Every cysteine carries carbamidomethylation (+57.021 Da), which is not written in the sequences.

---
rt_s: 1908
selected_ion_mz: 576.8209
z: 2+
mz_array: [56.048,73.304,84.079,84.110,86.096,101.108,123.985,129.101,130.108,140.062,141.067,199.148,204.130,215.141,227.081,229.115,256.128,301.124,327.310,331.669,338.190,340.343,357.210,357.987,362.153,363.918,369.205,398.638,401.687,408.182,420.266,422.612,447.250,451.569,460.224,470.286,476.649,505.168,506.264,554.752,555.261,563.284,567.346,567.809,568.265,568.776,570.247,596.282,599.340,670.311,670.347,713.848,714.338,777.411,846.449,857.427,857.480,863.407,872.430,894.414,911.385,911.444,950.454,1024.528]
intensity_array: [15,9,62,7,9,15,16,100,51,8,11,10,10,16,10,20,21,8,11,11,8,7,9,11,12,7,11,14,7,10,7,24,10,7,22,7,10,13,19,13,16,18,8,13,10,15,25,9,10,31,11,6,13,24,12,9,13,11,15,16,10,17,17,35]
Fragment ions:
ion	m/z
y8	1024.528
y7	911.444
a1	101.108
precursor-H2O++	567.809
b5	599.340
L/I immonium	86.096
b3	357.210
Proposed sequence: KIDLELEHR, 90%
PTMs: none
Chemical formula: C50H85N15O16
Precursor mass error: -2.3 ppm
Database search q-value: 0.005
Neutral mass: 1151.627 Da

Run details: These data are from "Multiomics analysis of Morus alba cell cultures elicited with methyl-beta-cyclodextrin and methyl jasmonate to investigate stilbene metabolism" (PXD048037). organism=Morus alba. Sample conditions: material: suspension culture cells; extract: total protein, phenol extraction, tryptic digest. The enzyme used for digestion was trypsin. The peptide ions were fragmented by CID; the mass spectrometer was 6550 iFunnel Q-TOF LC/MS.